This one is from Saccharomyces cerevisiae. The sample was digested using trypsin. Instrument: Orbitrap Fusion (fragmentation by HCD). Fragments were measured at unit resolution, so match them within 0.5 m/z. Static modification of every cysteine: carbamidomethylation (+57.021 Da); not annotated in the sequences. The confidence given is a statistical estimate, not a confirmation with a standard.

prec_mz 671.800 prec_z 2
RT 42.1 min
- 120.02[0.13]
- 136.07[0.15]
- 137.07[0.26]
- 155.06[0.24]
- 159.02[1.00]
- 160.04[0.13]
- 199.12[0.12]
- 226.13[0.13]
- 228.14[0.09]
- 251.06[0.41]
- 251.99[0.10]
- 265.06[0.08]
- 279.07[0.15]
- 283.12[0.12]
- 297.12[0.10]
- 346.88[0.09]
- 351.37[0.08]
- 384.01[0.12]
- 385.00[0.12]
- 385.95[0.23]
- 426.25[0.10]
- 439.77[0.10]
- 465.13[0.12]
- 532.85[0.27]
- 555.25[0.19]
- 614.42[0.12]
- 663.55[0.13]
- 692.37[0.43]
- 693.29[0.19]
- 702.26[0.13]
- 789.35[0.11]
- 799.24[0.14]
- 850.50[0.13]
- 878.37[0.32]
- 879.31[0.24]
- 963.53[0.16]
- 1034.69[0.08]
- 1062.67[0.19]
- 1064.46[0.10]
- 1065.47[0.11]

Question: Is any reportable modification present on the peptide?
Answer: Yes (a heavy SILAC label on K10).

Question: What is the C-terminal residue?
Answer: That is lysine (K).

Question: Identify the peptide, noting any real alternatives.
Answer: DYWWHEEAAK[+8.0142] (0.99)

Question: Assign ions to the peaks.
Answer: immonium Y at 136.07, y1-H2O at 137.07, y1 at 155.06, immonium W at 159.02, y2 at 226.13, a2 at 251.06, b2 at 279.07, y3 at 297.12, y6^2 at 346.88, y4 at 426.25, y7^2 at 439.77, b3 at 465.13, y8^2 at 532.85, y5 at 555.25, y9^2 at 614.42, y6 at 692.37, y6 M+1 at 693.29, y7 at 878.37, y8 at 1064.46

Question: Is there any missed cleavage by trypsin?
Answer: No, none.

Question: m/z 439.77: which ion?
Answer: The peak at m/z 439.77 is assigned to y7^2, which represents the last 7 residues (WHEEAAK), charge 2+.

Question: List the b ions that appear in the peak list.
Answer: b2 and b3.

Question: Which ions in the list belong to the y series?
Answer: y1, y2, y3, y4, y5, y6, y7, y8 and y9.